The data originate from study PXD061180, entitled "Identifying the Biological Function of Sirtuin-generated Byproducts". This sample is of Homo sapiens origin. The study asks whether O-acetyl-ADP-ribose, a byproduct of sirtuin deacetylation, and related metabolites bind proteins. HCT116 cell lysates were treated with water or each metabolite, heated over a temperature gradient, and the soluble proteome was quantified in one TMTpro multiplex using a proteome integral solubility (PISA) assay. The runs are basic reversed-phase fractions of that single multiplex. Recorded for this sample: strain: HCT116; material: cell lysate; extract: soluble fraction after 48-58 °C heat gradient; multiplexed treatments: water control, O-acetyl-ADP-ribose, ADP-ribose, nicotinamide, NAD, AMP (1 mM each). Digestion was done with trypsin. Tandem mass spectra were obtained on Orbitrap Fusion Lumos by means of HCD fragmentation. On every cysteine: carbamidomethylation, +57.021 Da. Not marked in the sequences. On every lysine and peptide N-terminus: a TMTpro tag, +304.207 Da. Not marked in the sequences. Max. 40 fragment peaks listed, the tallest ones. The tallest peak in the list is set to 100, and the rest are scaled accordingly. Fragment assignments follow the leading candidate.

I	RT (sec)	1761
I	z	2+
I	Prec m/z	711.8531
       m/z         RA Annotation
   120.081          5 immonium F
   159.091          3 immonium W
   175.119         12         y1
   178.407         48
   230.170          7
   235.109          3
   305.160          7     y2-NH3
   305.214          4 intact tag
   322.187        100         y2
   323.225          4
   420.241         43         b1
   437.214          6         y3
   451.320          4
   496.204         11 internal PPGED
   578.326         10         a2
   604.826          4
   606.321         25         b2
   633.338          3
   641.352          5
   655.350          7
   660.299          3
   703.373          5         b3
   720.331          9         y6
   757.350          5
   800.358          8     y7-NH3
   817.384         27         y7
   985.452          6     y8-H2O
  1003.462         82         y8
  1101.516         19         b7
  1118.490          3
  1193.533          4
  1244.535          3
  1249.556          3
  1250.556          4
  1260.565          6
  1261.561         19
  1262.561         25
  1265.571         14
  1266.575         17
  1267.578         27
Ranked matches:
- DWPPGEDFR - 0.99
Modifications: only the fixed ones
Formula: C59[13C]7H92N14[15N]2O19
Theoretical neutral mass: 1421.6900 Da
Precursor mass error: +1.1 ppm
Intensity explained: 64%
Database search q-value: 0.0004
Observed mass: 1421.692 Da